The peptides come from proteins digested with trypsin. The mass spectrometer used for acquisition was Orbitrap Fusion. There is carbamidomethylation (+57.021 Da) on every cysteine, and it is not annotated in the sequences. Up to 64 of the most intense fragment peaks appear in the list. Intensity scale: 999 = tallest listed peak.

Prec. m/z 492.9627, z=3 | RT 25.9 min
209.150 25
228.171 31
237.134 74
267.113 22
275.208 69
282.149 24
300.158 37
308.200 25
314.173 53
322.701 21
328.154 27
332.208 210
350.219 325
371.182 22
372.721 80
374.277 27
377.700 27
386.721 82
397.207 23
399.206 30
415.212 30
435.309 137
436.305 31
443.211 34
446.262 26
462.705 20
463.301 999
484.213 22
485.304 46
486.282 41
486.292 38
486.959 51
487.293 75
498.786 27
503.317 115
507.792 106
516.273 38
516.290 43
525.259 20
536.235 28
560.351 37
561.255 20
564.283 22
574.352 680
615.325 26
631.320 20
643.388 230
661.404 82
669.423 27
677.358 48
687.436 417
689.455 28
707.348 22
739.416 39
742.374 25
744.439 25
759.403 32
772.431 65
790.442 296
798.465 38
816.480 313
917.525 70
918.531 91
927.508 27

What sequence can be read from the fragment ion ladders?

Precursor m/z 492.9627 at 3+ works out to 1475.866 Da neutral mass.

With water plus a proton (19.018) as the starting point, the y ladder from the C-terminus reads:
y2 275.208: +256.190 = perhaps K + K
y3 374.277: +99.069 = V
y4 503.317: +129.040 = E
y5 574.352: +71.035 = A
y6 687.436: +113.084 = L/I
y7 816.480: +129.044 = E
y8 917.525: +101.045 = T
Whole peptide (MH+) minus the last y ion: 559.35 = an unassigned stretch

Reading from the N-terminal end, the b series starts at a proton (1.007):
b2 237.134: +236.127 = a mass that would fit H + V
b3 350.219: +113.085 = L/I
b4 463.301: +113.082 = L/I
b5 560.351: +97.050 = P
b6 661.404: +101.053 = T
b7 790.442: +129.038 = E

Sequence with mass gaps: {236.127}LLPTELAEV{256.190}. Read L as L or I.

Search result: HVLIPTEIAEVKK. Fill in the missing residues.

236.127: HV, 236.127 by calculation
256.190: KK, 256.190 by calculation
Whole peptide: calculated 1475.871 Da, measured 1475.866.

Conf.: secure
Ion assignments: {"y_2": 275.208, "y_3": 374.277, "y_4": 503.317, "y_5": 574.352, "y_6": 687.436, "y_7": 816.480, "y_8": 917.525, "y_9²⁺": 507.792, "b_2": 237.134, "b_3": 350.219, "b_4": 463.301, "b_5": 560.351, "b_6": 661.404, "b_7": 790.442, "y_4-H2O": 485.304, "y_4-NH3": 486.292, "y_6-H2O": 669.423, "y_7-H2O": 798.465, "y_9-H2O²⁺": 498.786, "b_3-H2O": 332.208, "b_6-H2O": 643.388, "b_7-H2O": 772.431, "b_7-H2O²⁺": 386.721, "a_4": 435.309, "precursor-H2O³⁺": 486.959, "precursor-NH3³⁺": 487.293, "int. VK": 228.171, "int. EIAE": 443.211}